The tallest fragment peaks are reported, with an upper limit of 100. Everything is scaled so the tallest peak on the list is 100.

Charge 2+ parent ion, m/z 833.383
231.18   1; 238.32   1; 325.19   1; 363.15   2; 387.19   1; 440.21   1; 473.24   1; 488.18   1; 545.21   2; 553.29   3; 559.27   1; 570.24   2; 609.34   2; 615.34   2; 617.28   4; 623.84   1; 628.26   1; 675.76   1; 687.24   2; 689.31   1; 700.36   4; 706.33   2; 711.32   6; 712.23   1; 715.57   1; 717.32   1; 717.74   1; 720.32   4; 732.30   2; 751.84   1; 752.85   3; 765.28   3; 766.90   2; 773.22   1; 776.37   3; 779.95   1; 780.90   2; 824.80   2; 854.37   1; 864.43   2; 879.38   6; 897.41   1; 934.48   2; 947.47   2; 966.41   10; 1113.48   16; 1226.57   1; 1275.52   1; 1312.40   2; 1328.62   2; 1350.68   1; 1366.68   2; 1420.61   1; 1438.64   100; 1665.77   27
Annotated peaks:
y3	387.19
y5	617.28
y6	732.30
y7	879.38
y8	966.41
y9	1113.48
y10	1226.57
y12	1438.64
y13++	776.37
b3	325.19
b4	440.21
b5	553.29
b6	700.36
b8	934.48
y12-H2O	1420.61
y12-NH3++	711.32
prec	1665.77
Sequences that fit:
1. NLPDIFSFDTEPDR: 99%
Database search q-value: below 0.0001
Protein: PhoD-like phosphatase domain-containing protein (PDIGIT_LOCUS2049, A0A9W4U7C8)
Residues: 474-487
Taxon: Periconia digitata
Observed mass: 1664.751 Da
Order not fixed by the main ion series: T10-E11, P12-R14

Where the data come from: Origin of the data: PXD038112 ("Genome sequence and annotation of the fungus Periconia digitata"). The analysed material came from Periconia digitata. Mycelium ground in liquid nitrogen, sequential Tris/NaCl/urea/guanidine extraction, reduction, alkylation, trypsin digestion, C18 cleanup; nanoUHPLC timsTOF Pro PASEF DDA, Aurora C18 column, 57 min gradient. Sample conditions: strain: Y3 (CNCM I-4278); material: mycelium. Proteins were proteolysed with trypsin. Mass spectrometer used: timsTOF Pro.